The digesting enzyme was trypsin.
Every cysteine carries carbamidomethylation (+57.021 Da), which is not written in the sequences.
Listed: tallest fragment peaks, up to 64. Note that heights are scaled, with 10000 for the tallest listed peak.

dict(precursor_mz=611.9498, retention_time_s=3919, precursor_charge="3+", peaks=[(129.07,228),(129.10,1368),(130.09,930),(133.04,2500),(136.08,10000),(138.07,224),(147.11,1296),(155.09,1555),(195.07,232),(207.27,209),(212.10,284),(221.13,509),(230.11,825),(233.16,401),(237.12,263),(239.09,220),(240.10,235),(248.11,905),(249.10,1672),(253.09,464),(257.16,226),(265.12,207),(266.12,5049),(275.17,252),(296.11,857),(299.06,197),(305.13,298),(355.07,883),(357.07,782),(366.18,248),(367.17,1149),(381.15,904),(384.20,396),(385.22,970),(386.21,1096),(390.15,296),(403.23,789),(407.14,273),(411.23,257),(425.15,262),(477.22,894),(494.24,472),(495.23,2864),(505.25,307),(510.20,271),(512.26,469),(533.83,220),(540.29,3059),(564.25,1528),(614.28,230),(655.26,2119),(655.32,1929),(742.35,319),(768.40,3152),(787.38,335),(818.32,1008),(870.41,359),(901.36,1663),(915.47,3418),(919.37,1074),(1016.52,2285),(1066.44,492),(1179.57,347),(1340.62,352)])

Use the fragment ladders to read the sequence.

Converting the precursor at m/z 611.9498 (3+) to neutral mass gives 1832.828 Da.

y-ion series, C-terminus onward, starting at 19.018 (water plus a proton):
y1 147.11: +128.09 = K
y2 275.17: +128.06 = Q
y3 403.23: +128.06 = Q
y4 540.29: +137.06 = H
y5 655.32: +115.03 = D
y6 768.40: +113.08 = L/I
y7 915.47: +147.07 = F
y8 1016.52: +101.05 = T
y9 1179.57: +163.05 = Y
Step from the last y ion to MH+: 654.26 = a gap (residues unknown)

Start at 1.007 (a proton) and follow the b series from the N-terminus:
b2 266.12: +265.11 = a gap, perhaps H + Q
b3 367.17: +101.05 = T
b4 495.23: +128.06 = Q
b5 655.26: +160.03 = C(+57.02)
b6 818.32: +163.06 = Y
b7 919.37: +101.05 = T
b8 1066.44: +147.07 = F

What the steps support is [265.11 Da]TQCYTFLDHQQK; they leave the rest open. L is written for L/I.

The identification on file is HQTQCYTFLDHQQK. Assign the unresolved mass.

265.11: HQ, 265.117 by calculation
The whole peptide comes to 1832.826 Da, against 1832.828 measured.

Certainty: 99%
Fragment matches: y1-H2O at 129.10, y1-NH3 at 130.09, imm C(cam) at 133.04, imm Y at 136.08, y1 at 147.11, internal QT-H2O at 212.10, internal QT at 230.11, internal YT-CO at 237.12, b2-NH3 at 249.10, internal DH at 253.09, y2-H2O at 257.16, internal YT at 265.12, b2 at 266.12, y2 at 275.17, b3 at 367.17, internal DHQ at 381.15, y3-H2O at 385.22, y3-NH3 at 386.21, y3 at 403.23, internal CYT-H2O at 407.14, internal CYT at 425.15, b4-H2O at 477.22, internal LDHQ at 494.24, b4 at 495.23, y4 at 540.29, b5 at 655.26, y5 at 655.32, y6 at 768.40, b6 at 818.32, b7-H2O at 901.36, y7 at 915.47, b7 at 919.37, y8 at 1016.52, b8 at 1066.44, y9 at 1179.57